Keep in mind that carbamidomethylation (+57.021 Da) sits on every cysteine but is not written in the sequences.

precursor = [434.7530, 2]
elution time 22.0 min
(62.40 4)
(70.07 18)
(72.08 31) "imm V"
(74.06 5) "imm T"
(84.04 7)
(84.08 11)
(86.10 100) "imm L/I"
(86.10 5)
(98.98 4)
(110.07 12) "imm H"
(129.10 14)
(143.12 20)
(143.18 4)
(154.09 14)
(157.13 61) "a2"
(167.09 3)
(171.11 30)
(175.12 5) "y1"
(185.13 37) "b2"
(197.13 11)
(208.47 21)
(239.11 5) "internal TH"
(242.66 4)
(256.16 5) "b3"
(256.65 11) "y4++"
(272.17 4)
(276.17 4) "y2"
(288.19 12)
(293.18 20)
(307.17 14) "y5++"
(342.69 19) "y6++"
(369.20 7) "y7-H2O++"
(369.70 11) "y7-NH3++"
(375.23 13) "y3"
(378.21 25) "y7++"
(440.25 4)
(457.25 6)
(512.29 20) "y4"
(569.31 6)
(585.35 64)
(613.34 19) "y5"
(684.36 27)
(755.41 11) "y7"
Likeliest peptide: LAATHVTR (99%)
Theoretical neutral mass: 867.4926 Da
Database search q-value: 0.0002
Protein: Hydroxylase (RAM_04305, A0A9R0NRM4)
Location: 300-307
Species: Amycolatopsis mediterranei

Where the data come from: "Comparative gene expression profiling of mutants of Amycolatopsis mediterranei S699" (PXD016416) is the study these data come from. organism=Amycolatopsis mediterranei S699. Recorded for this sample: material: cells. The proteins had been digested by trypsin. Data acquired on Q Exactive.